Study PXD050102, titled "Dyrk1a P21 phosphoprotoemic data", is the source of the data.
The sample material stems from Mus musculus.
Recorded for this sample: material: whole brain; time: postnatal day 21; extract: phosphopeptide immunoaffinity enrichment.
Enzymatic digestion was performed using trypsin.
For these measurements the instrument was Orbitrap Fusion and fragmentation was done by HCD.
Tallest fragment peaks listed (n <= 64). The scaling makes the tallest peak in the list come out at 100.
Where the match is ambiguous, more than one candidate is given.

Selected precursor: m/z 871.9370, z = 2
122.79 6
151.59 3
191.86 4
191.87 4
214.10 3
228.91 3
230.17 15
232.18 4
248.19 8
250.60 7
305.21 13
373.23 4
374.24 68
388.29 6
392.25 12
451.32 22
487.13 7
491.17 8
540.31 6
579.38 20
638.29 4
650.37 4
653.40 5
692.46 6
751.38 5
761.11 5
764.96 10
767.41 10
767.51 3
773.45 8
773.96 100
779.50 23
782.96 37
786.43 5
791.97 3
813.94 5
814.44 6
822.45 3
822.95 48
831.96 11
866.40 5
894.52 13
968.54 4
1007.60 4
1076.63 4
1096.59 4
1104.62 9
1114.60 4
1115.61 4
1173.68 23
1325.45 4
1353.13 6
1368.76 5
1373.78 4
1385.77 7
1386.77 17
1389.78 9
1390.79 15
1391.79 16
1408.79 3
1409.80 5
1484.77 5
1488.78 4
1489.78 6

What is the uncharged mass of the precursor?
A neutral mass of 1741.859 Da follows from (m/z − 1.00728) × 2.

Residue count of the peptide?
The peptide has 9 residues.

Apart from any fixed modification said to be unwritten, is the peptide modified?
Yes, the peptide has a TMTpro tag on the N-terminus, phosphorylation on S1, phosphorylation on S3 and a TMTpro tag on K9.

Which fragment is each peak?
y1+ at 451.32, y2+ at 579.38, y3+ at 692.46, y4+ at 779.50, y5+ at 894.52, y6+ at 1007.60, y7-H3PO4+ at 1076.63, y8-H3PO4+ at 1173.68, b3-H3PO4+ at 638.29, b4-H3PO4+ at 751.38, b5-H3PO4+ at 866.40, parent-H3PO4++ at 822.95, tag ion at 305.21

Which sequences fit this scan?
(tmtpro)-S(ph)PS(ph)IDSIQK(tmtpro) (0.99)